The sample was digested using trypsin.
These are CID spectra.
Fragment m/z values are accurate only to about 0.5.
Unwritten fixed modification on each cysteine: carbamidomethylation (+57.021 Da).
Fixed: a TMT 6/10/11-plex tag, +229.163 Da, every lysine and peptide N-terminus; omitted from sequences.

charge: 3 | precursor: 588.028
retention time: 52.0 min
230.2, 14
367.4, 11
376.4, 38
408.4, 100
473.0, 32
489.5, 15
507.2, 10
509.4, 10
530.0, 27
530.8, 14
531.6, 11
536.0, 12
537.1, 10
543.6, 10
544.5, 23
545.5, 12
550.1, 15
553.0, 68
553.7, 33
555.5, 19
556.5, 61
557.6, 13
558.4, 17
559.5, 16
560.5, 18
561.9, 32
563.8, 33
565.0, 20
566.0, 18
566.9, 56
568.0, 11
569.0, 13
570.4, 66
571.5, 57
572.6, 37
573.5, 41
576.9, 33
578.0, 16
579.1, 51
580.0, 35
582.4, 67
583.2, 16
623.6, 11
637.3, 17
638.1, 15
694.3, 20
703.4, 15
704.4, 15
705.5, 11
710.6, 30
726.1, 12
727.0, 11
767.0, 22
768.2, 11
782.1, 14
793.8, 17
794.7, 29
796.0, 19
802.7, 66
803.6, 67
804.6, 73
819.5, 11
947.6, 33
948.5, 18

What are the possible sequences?
LKDENSQLK (0.99)

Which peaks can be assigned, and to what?
408.4 [b3 2+], 582.4 [precursor-H2O 3+], 573.5 [b6 2+], 376.4 [y1], 947.6 [y6], 473.0 [b4 2+], 710.6 [y8 2+], 530.0 [b5 2+], 694.3 [b8 2+], 948.5 [y6 M+1], 637.3 [b7 2+], 489.5 [y2]

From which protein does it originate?
Hyaluronan mediated motility receptor (HMMR, O75330), residues 644 to 652.

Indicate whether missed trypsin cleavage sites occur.
Number missed: 1, directly after K2.

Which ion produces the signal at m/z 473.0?
The ion at m/z 473.0 is b4 2+, corresponding to the first 4 residues (LKDE), charge 2+.

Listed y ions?
y1, y2, y6 and y8.